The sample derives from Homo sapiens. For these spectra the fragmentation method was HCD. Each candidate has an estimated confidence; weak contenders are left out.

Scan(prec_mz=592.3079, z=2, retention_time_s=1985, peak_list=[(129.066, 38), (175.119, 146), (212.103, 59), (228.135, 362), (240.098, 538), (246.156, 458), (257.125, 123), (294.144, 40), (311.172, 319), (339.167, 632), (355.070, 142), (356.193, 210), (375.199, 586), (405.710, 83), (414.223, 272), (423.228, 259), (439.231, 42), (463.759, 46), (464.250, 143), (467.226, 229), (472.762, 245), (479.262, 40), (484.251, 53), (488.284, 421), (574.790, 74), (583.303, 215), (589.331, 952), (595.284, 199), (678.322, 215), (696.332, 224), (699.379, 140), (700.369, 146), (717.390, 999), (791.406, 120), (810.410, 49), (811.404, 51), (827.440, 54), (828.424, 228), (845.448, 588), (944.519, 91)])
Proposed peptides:
- [Gln->pyro-Glu]-QQVQQTLEAR (99%)
Molecular formula: C49H82N16O18
Precursor error: +1.6 ppm
Intensity explained: 95%
Protein match: RNA-binding protein 42 (RBM42, Q9BTD8)
Taxon: Homo sapiens
Neutral mass: 1182.601 Da
Peak annotations:
ion	m/z
y(1)	175.119
a(2)	212.103
internal QV	228.135
b(2)	240.098
y(2)	246.156
internal QQ	257.125
a(3)	311.172
b(3)	339.167
internal QVQ	356.193
y(3)	375.199
y(7)-H2O++	414.223
y(7)++	423.228
a(4)	439.231
y(8)-H2O++	463.759
y(8)-NH3++	464.250
b(4)	467.226
y(8)++	472.762
internal QVQQ	484.251
y(4)	488.284
parent-H2O++	583.303
y(5)	589.331
b(5)	595.284
b(6)-H2O	678.322
b(6)	696.332
y(6)-H2O	699.379
y(6)-NH3	700.369
y(6)	717.390
b(7)-H2O	791.406
y(7)-H2O	827.440
y(7)-NH3	828.424
y(7)	845.448
y(8)	944.519